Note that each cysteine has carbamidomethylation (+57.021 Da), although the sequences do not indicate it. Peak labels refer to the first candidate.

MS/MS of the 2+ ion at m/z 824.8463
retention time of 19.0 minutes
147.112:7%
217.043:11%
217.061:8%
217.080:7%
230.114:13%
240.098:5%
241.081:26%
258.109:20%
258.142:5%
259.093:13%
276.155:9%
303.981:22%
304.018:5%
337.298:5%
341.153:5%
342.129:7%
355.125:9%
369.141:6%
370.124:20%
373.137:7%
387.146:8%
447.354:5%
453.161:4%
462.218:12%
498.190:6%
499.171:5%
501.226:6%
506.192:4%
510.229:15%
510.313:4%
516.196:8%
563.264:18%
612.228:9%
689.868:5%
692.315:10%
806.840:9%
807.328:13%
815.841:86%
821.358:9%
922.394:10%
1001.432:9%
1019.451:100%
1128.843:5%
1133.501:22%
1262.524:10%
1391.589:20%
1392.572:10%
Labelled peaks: 147.11: y1, 230.11: a2, 240.10: b2-18, 241.08: b2-17, 258.11: b2, 258.14: y2-18, 259.09: int(EE), 276.16: y2, 355.13: int(EEN-18), 369.14: b3-18, 370.12: b3-17, 373.14: int(EEN), 387.15: b3, 462.22: y4, 498.19: b4-18, 499.17: b4-17, 501.23: y9-18^2+, 510.23: y9^2+, 516.20: b4, 563.26: y5, 612.23: b5-18, 692.32: y6, 815.84: parent-18^2+, 821.36: y7, 922.39: y8, 1001.43: y9-18, 1019.45: y9, 1133.50: y10, 1262.52: y11, 1391.59: y12
Plausible peptides:
1) QEEENPTEETGEEK [almost certain]
PTMs: none
Elemental formula: C65H101N17O33
Precursor error: +2.0 ppm
Backbone bonds with an ion: 11 of 13
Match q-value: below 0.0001
Taxon: Bos taurus
Neutral mass: 1647.678 Da

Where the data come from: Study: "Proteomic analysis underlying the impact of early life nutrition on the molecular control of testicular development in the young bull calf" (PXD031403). The sample was prepared from Bos taurus. Sample details: material: testes parenchyma. The peptides result from digestion with trypsin. Tandem mass spectra were obtained on Q Exactive by means of HCD fragmentation.